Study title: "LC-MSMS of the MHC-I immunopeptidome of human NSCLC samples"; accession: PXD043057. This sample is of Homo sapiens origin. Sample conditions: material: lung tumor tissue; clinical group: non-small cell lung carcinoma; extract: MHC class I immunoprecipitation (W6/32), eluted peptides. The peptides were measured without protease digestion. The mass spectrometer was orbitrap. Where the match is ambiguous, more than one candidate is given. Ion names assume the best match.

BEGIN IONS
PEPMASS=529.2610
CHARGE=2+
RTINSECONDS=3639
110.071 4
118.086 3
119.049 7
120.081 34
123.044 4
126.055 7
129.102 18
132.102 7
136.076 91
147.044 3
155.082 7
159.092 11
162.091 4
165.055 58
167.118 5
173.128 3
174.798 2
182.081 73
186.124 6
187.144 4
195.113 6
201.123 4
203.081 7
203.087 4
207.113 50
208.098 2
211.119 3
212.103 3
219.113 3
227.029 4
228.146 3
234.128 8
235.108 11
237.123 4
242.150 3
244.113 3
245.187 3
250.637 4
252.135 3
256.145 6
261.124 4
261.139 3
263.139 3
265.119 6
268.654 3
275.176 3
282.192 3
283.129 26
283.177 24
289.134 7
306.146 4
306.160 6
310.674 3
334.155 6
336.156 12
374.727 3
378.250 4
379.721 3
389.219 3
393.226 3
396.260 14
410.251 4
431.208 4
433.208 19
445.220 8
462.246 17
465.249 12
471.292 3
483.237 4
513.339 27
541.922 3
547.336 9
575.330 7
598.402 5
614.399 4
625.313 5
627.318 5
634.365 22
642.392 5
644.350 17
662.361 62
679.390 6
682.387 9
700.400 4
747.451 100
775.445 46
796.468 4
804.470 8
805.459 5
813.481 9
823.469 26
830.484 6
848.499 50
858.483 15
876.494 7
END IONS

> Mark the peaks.
120.081 immonium F
136.076 immonium Y
159.092 immonium W
182.081 y1
252.135 PPG internal
306.160 a2
334.155 b2
336.156 y3
389.219 PPPP internal
431.208 b3
433.208 y4
625.313 b5
627.318 y6

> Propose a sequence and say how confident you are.
WFPPPPPGY
ID confidence: probable
Looks chimeric with: SFARLSLTY (2+, m/z 529.29): b2 235.108, y2 283.129, b3 306.146, b4 462.246, b5 575.330, b6 662.361, b7 775.445, y7 823.469, b8 876.494